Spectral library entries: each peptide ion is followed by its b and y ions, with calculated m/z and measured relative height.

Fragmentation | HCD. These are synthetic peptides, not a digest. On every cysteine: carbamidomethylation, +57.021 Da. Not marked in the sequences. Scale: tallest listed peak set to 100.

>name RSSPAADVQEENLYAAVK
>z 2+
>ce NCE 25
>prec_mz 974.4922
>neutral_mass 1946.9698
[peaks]
147.113 : 14 <y1>
246.181 : 15 <y2>
317.218 : 23 <y3>
388.255 : 13 <y4>
551.319 : 12 <y5>
570.299 : 9 <b6>
642.794 : 44 <b12^2+>
685.326 : 69 <b7>
699.336 : 100 <b13^2+>
778.446 : 9 <y7>
780.868 : 49 <b14^2+>
784.395 : 14 <b8>
816.387 : 74 <b15^2+>
851.905 : 57 <b16^2+>
901.439 : 24 <b17^2+>
912.453 : 9 <b9>
1263.658 : 35 <y11>
1284.582 : 8 <b12>
1397.666 : 13 <b13>
1560.729 : 33 <b14>
1631.766 : 24 <b15>
1702.803 : 29 <b16>
1801.871 : 13 <b17>
END

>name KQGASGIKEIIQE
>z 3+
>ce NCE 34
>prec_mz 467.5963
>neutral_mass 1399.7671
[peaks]
148.060 : 100 <y1>
257.161 : 5 <b2>
276.119 : 11 <y2>
314.182 : 2 <b3>
385.219 : 6 <b4>
385.730 : 3 <b8^2+>
436.758 : 2 <y7^2+>
450.251 : 47 <b9^2+>
472.251 : 4 <b5>
506.793 : 68 <b10^2+>
529.273 : 6 <b6>
563.335 : 14 <b11^2+>
642.357 : 31 <b7>
770.452 : 8 <b8>
899.495 : 6 <b9>
1012.579 : 4 <b10>
END

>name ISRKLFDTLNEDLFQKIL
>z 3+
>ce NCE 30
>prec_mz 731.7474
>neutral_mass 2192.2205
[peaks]
132.102 : 25 <y1>
187.144 : 10 <y3^2+>
201.123 : 14 <b2>
245.186 : 30 <y2>
357.224 : 9 <b3>
373.240 : 4 <b6^2+>
373.281 : 41 <y3>
430.753 : 28 <b7^2+>
481.277 : 22 <b8^2+>
485.319 : 7 <b4>
501.340 : 12 <y4>
537.819 : 27 <b9^2+>
594.840 : 24 <b10^2+>
598.404 : 12 <b5>
648.408 : 18 <y5>
659.362 : 23 <b11^2+>
716.875 : 100 <b12^2+>
745.472 : 19 <b6>
761.492 : 9 <y6>
773.417 : 54 <b13^2+>
846.951 : 40 <b14^2+>
860.499 : 28 <b7>
876.519 : 12 <y7>
910.981 : 60 <b15^2+>
961.547 : 21 <b8>
975.028 : 25 <b16^2+>
1005.562 : 9 <y8>
1031.570 : 6 <b17^2+>
1074.631 : 14 <b9>
1119.604 : 22 <y9>
1432.743 : 5 <b12>
END